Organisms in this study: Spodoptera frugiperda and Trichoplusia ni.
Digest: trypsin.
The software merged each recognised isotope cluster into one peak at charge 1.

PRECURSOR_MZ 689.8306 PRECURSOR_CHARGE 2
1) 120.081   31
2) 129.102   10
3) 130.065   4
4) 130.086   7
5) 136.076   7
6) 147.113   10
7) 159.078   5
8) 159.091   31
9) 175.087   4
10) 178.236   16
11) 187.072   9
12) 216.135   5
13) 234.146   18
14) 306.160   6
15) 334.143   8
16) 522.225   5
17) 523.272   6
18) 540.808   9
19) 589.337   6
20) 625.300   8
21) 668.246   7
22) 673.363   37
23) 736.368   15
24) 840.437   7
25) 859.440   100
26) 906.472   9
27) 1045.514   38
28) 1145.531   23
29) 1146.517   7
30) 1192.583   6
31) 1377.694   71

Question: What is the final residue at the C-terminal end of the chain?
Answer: K = lysine.

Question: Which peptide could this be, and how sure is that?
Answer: GEFWWARPDSK
Est. probability: 99%

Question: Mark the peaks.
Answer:
  147.11 y_1
  234.15 y_2
  673.36 y_6
  859.44 y_7
  1045.51 y_8
  523.27 y_8++
  1192.58 y_9
  187.07 b_2
  334.14 b_3
  1145.53 b_9
  129.10 y_1-H2O
  130.09 y_1-NH3
  216.14 y_2-H2O
  159.08 a_2
  120.08 imm F
  159.09 imm W

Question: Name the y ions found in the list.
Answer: y1, y2, y6, y7, y8 and y9.

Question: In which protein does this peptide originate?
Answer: S-adenosylmethionine synthase (SFRICE_013695, A0A2H1WQI2, Spodoptera frugiperda), residues 250 to 260; it is shared, with other genes numbering 2.

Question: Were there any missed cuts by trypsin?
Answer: None.